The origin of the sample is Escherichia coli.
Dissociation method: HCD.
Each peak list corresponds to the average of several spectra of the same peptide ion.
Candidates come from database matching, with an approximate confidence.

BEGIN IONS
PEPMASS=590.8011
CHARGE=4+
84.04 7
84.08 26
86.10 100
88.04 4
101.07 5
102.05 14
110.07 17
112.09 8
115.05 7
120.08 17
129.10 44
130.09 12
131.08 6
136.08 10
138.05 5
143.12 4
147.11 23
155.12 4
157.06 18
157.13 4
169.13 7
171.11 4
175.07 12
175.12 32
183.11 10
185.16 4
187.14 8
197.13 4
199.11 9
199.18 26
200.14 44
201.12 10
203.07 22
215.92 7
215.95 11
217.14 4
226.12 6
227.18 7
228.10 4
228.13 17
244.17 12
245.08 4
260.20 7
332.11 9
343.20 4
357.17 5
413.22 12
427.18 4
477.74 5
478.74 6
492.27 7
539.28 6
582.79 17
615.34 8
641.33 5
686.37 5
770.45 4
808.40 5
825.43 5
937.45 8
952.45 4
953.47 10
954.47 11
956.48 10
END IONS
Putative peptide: SDEVLSDRVN[Deamidated]ASTLKEPEEIK
Confidence in the match: fairly high, 90%
Close rivals: none
Calculated mass: 2359.1755 Da; Source protein: Glycine--tRNA ligase beta subunit (glyS, P00961); Organism: Escherichia coli
Fragment annotation:
84.04	E-18 immonium
84.08	K-17 immonium
86.10	L/I immonium
88.04	D immonium
102.05	E immonium
112.09	R-17 immonium
129.10	y1-18
130.09	y1-17
147.11	y1
175.07	a2
203.07	b2
260.20	y2
332.11	b3
615.34	y5